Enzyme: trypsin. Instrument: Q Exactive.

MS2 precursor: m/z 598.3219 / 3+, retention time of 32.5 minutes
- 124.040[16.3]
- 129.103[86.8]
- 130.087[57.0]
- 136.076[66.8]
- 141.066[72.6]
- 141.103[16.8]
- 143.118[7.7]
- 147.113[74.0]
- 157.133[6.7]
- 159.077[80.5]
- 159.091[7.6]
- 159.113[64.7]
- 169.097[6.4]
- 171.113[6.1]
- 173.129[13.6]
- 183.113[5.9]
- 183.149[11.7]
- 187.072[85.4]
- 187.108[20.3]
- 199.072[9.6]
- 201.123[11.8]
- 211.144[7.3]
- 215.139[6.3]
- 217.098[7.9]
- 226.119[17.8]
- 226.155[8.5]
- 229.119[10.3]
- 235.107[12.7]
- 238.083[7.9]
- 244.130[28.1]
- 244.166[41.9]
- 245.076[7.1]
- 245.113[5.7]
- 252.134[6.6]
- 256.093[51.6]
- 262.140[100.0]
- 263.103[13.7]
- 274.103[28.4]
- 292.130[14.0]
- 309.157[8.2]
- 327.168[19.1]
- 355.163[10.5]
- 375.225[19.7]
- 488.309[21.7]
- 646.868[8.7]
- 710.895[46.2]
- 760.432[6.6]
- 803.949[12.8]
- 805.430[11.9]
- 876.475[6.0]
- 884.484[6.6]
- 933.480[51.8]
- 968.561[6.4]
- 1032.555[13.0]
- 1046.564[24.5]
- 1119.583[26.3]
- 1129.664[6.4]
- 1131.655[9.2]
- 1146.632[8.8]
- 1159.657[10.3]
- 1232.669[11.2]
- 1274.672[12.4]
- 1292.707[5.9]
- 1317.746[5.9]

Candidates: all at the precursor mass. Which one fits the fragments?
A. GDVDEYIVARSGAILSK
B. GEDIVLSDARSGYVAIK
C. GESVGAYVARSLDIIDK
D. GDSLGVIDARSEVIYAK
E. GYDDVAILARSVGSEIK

Choice C, GESVGAYVARSLDIIDK. Matching the b and y ions to the spectrum gives 1 for A, 3 for B, 11 for C, 2 for D and 1 for E.

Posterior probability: 99%
Identified fragments: 129.103 y1-H2O, 130.087 y1-NH3, 136.076 Imm-Y, 143.118 internal VA-CO, 147.113 y1, 159.077 a2, 159.113 internal SV-CO, 169.097 internal SV-H2O, 171.113 internal VA, 173.129 internal SL-CO, 183.113 internal SL-H2O, 187.072 b2, 187.108 internal SV, 201.123 internal SL, 229.119 internal LD, 235.107 internal AY, 244.130 y2-H2O, 245.113 y2-NH3, 256.093 b3-H2O, 262.140 y2, 274.103 b3, 292.130 internal GAY, 355.163 b4-H2O, 375.225 y3, 488.309 y4, 646.868 y11++, 710.895 y13++, 760.432 y14++, 803.949 y15++, 1129.664 y10